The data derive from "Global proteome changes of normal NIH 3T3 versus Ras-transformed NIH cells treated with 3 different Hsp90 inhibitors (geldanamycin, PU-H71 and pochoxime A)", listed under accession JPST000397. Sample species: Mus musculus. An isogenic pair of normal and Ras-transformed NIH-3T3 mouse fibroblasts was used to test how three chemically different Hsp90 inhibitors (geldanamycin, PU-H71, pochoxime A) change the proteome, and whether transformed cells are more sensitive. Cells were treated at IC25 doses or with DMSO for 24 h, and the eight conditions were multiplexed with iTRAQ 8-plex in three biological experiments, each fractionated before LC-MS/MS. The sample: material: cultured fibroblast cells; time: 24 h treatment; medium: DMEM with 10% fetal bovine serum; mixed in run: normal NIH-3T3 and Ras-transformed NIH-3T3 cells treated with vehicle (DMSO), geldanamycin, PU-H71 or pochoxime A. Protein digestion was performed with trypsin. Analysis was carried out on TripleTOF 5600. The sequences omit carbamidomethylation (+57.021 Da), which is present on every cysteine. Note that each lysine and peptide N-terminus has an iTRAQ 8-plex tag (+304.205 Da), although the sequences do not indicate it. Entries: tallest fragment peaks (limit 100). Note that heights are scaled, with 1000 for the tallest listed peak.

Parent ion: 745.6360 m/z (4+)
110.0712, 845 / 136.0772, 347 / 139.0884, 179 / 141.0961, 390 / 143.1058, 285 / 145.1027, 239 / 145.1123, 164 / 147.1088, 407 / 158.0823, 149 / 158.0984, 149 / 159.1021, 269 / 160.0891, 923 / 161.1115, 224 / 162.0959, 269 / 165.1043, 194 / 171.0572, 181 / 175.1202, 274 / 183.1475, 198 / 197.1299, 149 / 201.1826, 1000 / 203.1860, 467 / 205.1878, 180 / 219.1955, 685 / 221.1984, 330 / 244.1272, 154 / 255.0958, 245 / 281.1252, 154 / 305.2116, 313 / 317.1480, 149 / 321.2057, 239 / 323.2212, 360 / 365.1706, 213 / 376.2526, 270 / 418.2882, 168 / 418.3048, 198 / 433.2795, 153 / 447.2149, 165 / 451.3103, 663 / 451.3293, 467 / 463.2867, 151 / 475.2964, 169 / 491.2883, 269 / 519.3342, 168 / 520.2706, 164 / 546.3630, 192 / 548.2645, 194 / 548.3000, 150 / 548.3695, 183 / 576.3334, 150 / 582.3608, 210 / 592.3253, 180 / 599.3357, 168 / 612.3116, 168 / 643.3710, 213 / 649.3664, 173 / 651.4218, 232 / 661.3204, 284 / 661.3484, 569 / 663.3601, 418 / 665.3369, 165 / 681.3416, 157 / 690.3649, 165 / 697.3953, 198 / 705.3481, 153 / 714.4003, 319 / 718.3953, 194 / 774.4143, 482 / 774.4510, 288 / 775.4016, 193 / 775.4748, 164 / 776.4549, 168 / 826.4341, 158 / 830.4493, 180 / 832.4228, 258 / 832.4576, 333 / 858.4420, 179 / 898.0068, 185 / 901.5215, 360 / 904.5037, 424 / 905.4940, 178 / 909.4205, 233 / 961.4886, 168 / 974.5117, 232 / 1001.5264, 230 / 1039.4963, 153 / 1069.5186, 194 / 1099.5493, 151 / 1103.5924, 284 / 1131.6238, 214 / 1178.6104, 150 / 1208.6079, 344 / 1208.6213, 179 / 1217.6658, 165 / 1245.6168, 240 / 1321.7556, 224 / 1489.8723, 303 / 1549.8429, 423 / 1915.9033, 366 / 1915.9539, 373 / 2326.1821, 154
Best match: GEAVRDFEIIDNHDYSYTVK - 90%
Molecular formula: C119[13C]14H203N33[15N]2O42; Theoretical neutral mass: 2978.5235 Da; Intensity explained: 19%; Bond coverage: 8 of 19; Source protein: Filamin-C (Flnc, Q8VHX6); Position in protein: 913-932; Protein's organism: Mus musculus
Peak annotations: 110.0712 (immonium H), 136.0772 (immonium Y), 305.2116 (intact tag), 451.3103 (y1), 463.2867 (a2), 643.3710 (b4-H2O), 651.4218 (y3), 661.3484 (b9++), 775.4016 (b11++), 832.4228 (b12++), 901.5215 (y5), 1208.6213 (b8), 1549.8429 (b11), 1915.9539 (b14)